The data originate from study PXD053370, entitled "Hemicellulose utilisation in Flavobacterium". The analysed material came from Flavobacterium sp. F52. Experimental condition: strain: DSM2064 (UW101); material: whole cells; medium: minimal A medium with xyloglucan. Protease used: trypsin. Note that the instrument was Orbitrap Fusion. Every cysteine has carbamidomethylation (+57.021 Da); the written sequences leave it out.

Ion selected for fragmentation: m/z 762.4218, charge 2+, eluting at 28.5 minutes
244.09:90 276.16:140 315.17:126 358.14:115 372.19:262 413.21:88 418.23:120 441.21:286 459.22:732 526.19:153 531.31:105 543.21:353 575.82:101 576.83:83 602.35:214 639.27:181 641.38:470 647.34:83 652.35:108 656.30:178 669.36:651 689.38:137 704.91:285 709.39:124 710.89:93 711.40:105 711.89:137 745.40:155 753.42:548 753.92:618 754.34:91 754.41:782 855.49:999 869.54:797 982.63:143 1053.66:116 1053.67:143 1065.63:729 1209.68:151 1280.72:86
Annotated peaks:
y2+ 276.16
b3+ 315.17
b4+ 372.19
b5-H2O+ 441.21
b5+ 459.22
y11++ 576.83
y5+ 602.35
b7+ 669.36
b14++ 689.38
y14++ 704.91
parent-H2O++ 753.42
parent-NH3++ 753.92
y8+ 855.49
y10+ 1065.63
y12+ 1209.68
y13+ 1280.72
Likeliest peptide: DKAGSPLPGVNIVEK
Estimated probability: 99%
Modifications: none
Formula: C67H114N18O22
Theoretical neutral mass: 1522.8355 Da
Precursor neutral mass: 1522.829 Da